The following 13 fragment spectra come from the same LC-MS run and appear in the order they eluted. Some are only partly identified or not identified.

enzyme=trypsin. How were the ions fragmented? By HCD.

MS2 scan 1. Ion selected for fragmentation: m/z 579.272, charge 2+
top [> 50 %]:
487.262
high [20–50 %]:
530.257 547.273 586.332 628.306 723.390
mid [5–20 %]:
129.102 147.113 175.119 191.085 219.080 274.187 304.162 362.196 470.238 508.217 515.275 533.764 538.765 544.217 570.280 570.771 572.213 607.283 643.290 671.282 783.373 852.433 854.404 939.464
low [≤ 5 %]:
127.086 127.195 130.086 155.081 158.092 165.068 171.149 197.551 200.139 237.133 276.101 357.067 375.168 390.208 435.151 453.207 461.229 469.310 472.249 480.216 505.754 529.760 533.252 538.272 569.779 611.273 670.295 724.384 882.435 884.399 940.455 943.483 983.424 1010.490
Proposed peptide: M[Oxidation]QVLEDHNR
Match confidence: likely, 65%
Observed mass: 1156.529 Da
Fragment matches:
* 158.09 = y1-17
* 175.12 = y1
* 276.10 = b2
* 375.17 = b3
* 470.24 = b4-18
* 505.75 = y8^2+
* 547.27 = prec-64^2+
* 670.30 = y5
* 783.37 = y6
* 882.44 = y7
* 983.42 = b8

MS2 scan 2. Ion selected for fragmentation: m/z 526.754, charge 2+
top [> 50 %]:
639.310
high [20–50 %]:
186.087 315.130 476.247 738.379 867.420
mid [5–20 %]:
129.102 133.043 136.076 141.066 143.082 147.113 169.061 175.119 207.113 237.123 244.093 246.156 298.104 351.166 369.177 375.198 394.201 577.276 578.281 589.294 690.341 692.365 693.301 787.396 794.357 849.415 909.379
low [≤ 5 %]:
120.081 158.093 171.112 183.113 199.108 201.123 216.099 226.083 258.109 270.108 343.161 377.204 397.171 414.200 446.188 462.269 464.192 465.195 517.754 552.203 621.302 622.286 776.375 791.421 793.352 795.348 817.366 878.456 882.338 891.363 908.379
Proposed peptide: TYPTSTPER isolated at M+1
Match confidence: possible, 60%
Observed mass: 1051.493 Da (M+1 peak)
Fragment matches:
* 136.08 = imm(Y)
* 158.09 = y1-17
* 175.12 = y1
* 237.12 = a2
* 394.20 = y7^2+
* 589.29 = y5
* 690.34 = y6
* 787.40 = y7

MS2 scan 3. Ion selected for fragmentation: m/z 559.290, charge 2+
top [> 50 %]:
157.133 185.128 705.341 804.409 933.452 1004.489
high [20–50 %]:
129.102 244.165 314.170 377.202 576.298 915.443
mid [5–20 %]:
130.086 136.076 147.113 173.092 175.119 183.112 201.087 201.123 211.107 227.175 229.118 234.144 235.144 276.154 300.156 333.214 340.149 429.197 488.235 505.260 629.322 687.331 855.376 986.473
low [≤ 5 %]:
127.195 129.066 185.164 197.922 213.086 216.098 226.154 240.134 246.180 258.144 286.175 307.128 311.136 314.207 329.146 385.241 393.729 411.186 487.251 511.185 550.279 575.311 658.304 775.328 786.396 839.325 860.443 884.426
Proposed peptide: IAEVEAQTEK
Match confidence: confident, 99%
Modified residues: none
Molecular formula: C47H80N12O19
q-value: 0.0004
Observed mass: 1116.565 Da
Fragment matches:
* 129.10 = y1-18
* 130.09 = y1-17
* 147.11 = y1
* 157.13 = a2
* 173.09 = AE-28 internal
* 185.13 = b2
* 201.09 = AE internal
* 201.12 = EV-28 internal
* 211.11 = EV-18 internal
* 229.12 = EV internal
* 258.14 = y2-18
* 276.15 = y2
* 286.18 = a3
* 300.16 = AEV internal
* 311.14 = EAQ-18 internal
* 314.17 = b3
* 329.15 = EAQ internal
* 377.20 = y3
* 429.20 = AEVE internal
* 487.25 = y4-18
* 488.24 = y4-17
* 505.26 = y4
* 550.28 = prec-18^2+
* 576.30 = y5
* 687.33 = y6-18
* 705.34 = y6
* 786.40 = y7-18
* 804.41 = y7
* 915.44 = y8-18
* 933.45 = y8
* 986.47 = y9-18
* 1004.49 = y9

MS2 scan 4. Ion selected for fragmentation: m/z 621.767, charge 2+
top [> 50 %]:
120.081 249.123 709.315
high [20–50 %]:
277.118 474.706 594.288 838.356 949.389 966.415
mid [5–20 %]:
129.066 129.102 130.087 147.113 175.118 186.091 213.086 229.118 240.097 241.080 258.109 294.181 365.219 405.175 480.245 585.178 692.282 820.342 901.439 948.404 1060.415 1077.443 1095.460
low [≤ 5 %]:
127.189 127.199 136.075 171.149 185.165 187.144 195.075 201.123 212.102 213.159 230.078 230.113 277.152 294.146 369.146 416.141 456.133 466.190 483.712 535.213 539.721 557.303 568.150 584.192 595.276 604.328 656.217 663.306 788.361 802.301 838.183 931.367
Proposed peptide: FEQEN[Deamidated]NDAFK
Match confidence: likely, 65%
Competing matches: FEQENN[Deamidated]DAFK, unlikely, 35%
The fragments leave the site open.
Observed mass: 1241.519 Da
Fragment matches (first sequence):
* 120.08 = imm(F)
* 129.10 = y1-18
* 130.09 = y1-17
* 147.11 = y1
* 230.08 = N[Deamidated]N internal
* 230.11 = EQ-28 internal
* 240.10 = EQ-18 internal
* 249.12 = a2
* 258.11 = EQ internal
* 277.12 = b2
* 277.15 = y2-17
* 294.18 = y2
* 365.22 = y3
* 405.18 = b3
* 416.14 = N[Deamidated]NDA internal
* 474.71 = y8-18^2+
* 480.25 = y4
* 483.71 = y8^2+
* 539.72 = y9-17^2+
* 594.29 = y5
* 692.28 = y6-17
* 709.32 = y6
* 820.34 = y7-18
* 838.36 = y7
* 948.40 = y8-18
* 949.39 = y8-17
* 966.42 = y8
* 1077.44 = y9-18
* 1095.46 = y9

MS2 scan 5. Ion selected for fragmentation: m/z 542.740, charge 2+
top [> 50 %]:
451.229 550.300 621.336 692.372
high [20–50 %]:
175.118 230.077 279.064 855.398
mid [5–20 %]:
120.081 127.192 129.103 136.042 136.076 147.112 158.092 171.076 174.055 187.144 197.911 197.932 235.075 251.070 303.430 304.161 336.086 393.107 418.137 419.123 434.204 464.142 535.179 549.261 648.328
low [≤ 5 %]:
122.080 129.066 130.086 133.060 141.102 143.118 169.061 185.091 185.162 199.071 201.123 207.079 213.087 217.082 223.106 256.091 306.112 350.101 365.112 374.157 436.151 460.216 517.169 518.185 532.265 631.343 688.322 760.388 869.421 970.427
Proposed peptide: GGDM[Dioxidation]AAVFER
Match confidence: probable, 90%
Modified residues: dioxidation on M4
Molecular formula: C44H69N13O17S
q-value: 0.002
Observed mass: 1083.465 Da
Fragment matches:
* 120.08 = imm(F)
* 158.09 = y1-17
* 175.12 = y1
* 207.08 = M[Dioxidation]A-28 internal
* 230.08 = b3
* 235.08 = M[Dioxidation]A internal
* 251.07 = DM[Dioxidation]-28 internal
* 279.06 = DM[Dioxidation] internal
* 304.16 = y2
* 306.11 = M[Dioxidation]AA internal
* 336.09 = GDM[Dioxidation] internal
* 350.10 = DM[Dioxidation]A internal
* 365.11 = a4
* 393.11 = b4
* 434.20 = y3-17
* 436.15 = a5
* 451.23 = y3
* 464.14 = b5
* 517.17 = b6-18
* 535.18 = b6
* 550.30 = y4
* 621.34 = y5
* 692.37 = y6
* 855.40 = y7
* 970.43 = y8

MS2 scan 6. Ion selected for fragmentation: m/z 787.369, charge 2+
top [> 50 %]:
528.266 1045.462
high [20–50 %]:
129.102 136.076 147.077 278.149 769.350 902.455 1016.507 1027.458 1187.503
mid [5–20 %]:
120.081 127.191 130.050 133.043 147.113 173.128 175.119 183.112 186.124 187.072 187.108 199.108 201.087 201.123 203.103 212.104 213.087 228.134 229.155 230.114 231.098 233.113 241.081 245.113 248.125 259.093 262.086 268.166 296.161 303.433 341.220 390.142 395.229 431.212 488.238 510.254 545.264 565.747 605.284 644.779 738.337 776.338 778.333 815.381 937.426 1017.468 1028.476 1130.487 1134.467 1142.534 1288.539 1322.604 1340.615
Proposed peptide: EEAEVNPSLGAGSDAK
Match confidence: likely, 80%
Observed mass: 1572.723 Da
Fragment matches:
* 129.10 = y1-18
* 147.11 = y1
* 201.12 = y2-17
* 231.10 = a2
* 241.08 = b2-18
* 259.09 = b2
* 605.28 = y7
* 769.35 = b7
* 902.46 = y10
* 1016.51 = y11

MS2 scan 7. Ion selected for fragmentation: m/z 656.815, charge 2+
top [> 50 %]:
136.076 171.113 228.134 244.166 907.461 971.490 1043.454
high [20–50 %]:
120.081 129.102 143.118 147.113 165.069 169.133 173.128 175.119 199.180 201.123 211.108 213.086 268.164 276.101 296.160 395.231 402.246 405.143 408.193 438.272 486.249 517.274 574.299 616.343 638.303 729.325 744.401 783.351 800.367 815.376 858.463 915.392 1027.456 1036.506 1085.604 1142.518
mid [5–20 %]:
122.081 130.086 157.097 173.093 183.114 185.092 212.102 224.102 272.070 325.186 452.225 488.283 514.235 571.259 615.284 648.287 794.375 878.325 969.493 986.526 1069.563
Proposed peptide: AVVGADANYYNR
Match confidence: confident, 99%
Modified residues: none
Molecular formula: C57H85N17O19
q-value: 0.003
Observed mass: 1311.615 Da
Fragment matches:
* 136.08 = imm(Y)
* 143.12 = a2
* 171.11 = b2
* 175.12 = y1
* 228.13 = VGA internal
* 452.23 = y3
* 615.28 = y4
* 729.33 = y5
* 783.35 = y6-17
* 800.37 = y6
* 915.39 = y7
* 1043.45 = y9
* 1142.52 = y10

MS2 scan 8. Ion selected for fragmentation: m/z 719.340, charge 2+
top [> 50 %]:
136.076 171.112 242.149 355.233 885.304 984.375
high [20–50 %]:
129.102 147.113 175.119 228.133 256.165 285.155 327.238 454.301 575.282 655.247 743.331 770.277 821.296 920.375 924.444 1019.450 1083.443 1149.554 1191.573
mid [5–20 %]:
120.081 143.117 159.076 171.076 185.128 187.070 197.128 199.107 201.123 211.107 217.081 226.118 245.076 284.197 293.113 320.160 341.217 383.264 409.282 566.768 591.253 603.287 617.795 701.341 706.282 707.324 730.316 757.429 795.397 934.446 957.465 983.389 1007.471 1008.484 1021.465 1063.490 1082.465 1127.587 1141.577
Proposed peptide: VAALVVDN[Deamidated]GSGM[Oxidation]C[Carbamidomethyl]K
Match confidence: confident, 99%
Modified residues: deamidation on N8, oxidation on M12 and carbamidomethylation on C13
Molecular formula: C58H100N16O22S2
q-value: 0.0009
Observed mass: 1436.665 Da
Fragment matches:
* 129.10 = y1-18
* 143.12 = a2
* 147.11 = y1
* 171.11 = b2
* 242.15 = b3
* 256.17 = AAL internal
* 284.20 = ALV internal
* 327.24 = a4
* 355.23 = b4
* 383.26 = ALVV internal
* 454.30 = b5
* 591.25 = y6-64
* 655.25 = y6
* 706.28 = y7-64
* 770.28 = y7
* 885.30 = y8
* 920.38 = y9-64
* 984.38 = y9
* 1019.45 = y10-64
* 1083.44 = y10

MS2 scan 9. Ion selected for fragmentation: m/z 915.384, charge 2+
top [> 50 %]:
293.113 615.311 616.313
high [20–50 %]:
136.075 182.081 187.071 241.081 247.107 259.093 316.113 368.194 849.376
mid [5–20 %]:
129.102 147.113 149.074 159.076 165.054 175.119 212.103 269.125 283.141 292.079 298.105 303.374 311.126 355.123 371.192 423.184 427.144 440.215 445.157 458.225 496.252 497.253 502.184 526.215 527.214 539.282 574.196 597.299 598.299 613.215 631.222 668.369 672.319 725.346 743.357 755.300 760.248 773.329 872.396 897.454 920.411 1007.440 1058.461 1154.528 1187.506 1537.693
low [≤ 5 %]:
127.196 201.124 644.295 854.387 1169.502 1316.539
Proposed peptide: MC[Carbamidomethyl]PANTFSAPGATEC[Carbamidomethyl]SK isolated at M+1
Match confidence: likely, 70%
Competing matches: MC[Carbamidomethyl]PAN[Deamidated]TFSAPGATEC[Carbamidomethyl]SK, unlikely, 15%
The extra dalton could be deamidation or an isotope peak.
Observed mass: 1828.753 Da (M+1 peak)
Fragment matches (first sequence):
* 129.10 = y1-18
* 147.11 = y1
* 292.08 = b2
* 849.38 = y8
* 920.41 = y9
* 1007.44 = y10
* 1154.53 = y11
* 1187.51 = b12-18
* 1537.69 = y15

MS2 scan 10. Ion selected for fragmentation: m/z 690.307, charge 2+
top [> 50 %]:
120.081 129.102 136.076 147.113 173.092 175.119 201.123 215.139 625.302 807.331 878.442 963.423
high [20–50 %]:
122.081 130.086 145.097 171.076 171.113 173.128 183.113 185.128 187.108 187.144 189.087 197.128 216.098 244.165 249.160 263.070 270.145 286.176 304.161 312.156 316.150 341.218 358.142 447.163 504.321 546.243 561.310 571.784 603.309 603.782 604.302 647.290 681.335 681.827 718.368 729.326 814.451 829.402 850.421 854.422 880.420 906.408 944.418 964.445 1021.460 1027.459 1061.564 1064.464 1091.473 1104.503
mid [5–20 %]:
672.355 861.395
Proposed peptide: SIDMADVTPNC[Carbamidomethyl]R isolated at M+1
Match confidence: confident, 99%
Modified residues: carbamidomethylation on C11
Molecular formula: C54H91N17O21S2
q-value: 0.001
Observed mass: 1378.599 Da (M+1 peak)
Fragment matches:
* 173.13 = a2
* 175.12 = y1
* 183.11 = b2-18
* 201.12 = b2
* 316.15 = b3
* 546.24 = y4
* 647.29 = y5
* 729.33 = y6-17
* 861.40 = y7

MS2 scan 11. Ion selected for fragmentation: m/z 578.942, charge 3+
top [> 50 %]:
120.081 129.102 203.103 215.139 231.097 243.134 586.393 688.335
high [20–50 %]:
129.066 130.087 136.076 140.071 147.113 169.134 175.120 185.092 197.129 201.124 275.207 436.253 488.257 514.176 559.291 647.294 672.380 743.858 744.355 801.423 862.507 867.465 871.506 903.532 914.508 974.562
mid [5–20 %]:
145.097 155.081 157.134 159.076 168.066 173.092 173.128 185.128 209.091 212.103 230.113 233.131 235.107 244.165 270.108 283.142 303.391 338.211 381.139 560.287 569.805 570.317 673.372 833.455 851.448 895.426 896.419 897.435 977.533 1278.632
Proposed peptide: TEEPGDEDFEPTIKK
Match confidence: confident, 99%
Modified residues: none
Molecular formula: C75H115N17O30
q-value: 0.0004
Observed mass: 1733.804 Da
Fragment matches:
* 120.08 = imm(F)
* 129.10 = y1-18
* 130.09 = y1-17
* 147.11 = y1
* 203.10 = a2
* 231.10 = b2
* 270.11 = PGD internal
* 275.21 = y2
* 514.18 = PGDED internal
* 586.39 = y5
* 688.34 = y12^2+
* 743.86 = y13-18^2+
* 744.36 = y13-17^2+
* 862.51 = y7
* 977.53 = y8
* 1278.63 = y11

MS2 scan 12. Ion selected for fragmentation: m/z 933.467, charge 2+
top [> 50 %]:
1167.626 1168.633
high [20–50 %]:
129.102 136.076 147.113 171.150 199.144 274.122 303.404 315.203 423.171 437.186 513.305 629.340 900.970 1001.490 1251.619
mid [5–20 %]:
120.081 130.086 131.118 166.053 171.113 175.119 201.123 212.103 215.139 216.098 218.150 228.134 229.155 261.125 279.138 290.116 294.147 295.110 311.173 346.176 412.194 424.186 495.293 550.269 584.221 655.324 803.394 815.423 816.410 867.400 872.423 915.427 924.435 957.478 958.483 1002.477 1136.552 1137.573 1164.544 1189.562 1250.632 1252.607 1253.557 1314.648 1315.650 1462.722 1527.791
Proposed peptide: IC[Carbamidomethyl]YLM[Oxidation]PLSEEVPTPAK isolated at M+2
Match confidence: confident, 99%
Modified residues: carbamidomethylation on C2 and oxidation on M5
Molecular formula: C83H134N18O26S2
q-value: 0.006
Observed mass: 1864.919 Da (M+2 peak)
Fragment matches:
* 129.10 = y1-18
* 130.09 = y1-17
* 136.08 = imm(Y)
* 147.11 = y1
* 201.12 = y2-17
* 218.15 = y2
* 274.12 = b2
* 315.20 = y3
* 437.19 = b3
* 495.29 = y5-18
* 513.31 = y5
* 550.27 = b4
* 584.22 = C[Carbamidomethyl]YLM[Oxidation] internal
* 1167.63 = y11
* 1168.63 = y11 isotope
* 1314.65 = y12
* 1315.65 = y12 isotope

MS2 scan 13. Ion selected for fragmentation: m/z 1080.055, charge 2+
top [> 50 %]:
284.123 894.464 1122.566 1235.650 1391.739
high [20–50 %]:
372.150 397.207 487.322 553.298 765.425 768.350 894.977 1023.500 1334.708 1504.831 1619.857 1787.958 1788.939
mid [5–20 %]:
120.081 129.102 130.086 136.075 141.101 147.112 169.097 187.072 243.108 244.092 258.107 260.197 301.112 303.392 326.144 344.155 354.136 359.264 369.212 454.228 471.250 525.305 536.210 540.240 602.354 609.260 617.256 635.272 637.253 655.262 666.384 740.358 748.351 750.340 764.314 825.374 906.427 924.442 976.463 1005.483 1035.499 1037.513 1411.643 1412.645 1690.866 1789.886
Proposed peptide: no confident match
Observed mass: 2158.095 Da